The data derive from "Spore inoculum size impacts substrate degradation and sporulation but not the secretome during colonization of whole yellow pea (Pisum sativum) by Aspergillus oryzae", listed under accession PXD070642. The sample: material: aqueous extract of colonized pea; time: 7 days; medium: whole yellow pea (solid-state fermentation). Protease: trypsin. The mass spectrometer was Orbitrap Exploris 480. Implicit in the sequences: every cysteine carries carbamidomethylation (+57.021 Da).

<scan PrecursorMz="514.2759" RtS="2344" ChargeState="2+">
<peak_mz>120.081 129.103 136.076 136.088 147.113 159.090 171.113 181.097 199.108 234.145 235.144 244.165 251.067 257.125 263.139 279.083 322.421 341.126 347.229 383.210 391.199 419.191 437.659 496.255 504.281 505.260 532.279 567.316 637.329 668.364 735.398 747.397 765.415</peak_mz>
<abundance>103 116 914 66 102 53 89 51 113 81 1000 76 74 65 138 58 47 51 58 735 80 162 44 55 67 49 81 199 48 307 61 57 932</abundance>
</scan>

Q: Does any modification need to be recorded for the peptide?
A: No.

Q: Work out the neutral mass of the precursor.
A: Subtract 1.00728 from the m/z and multiply the result by 2: 1026.537 Da.

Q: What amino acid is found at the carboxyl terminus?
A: K (lysine).

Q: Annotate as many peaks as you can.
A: 235.144 -> a_2, 765.415 -> y_7, 136.076 -> Imm-Y, 383.210 -> y_7++, 668.364 -> y_6, 567.316 -> y_5, 419.191 -> internal PTGY, 263.139 -> b_2, 129.103 -> y_1-H2O, 199.108 -> internal PT, 147.113 -> y_1, 171.113 -> internal PT-CO, 234.145 -> y_2, 532.279 -> internal PTGYL, 347.229 -> y_3, 747.397 -> y_7-H2O, 181.097 -> internal PT-H2O

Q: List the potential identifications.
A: YVPTGYLSK
Reliability: high
Next best: nothing close

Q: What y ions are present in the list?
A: y1, y2, y3, y5, y6 and y7.

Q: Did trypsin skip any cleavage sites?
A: None were missed.

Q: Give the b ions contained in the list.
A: b2.

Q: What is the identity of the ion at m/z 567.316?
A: The signal at m/z 567.316 corresponds to y_5, namely the last 5 residues (GYLSK), charge 1+.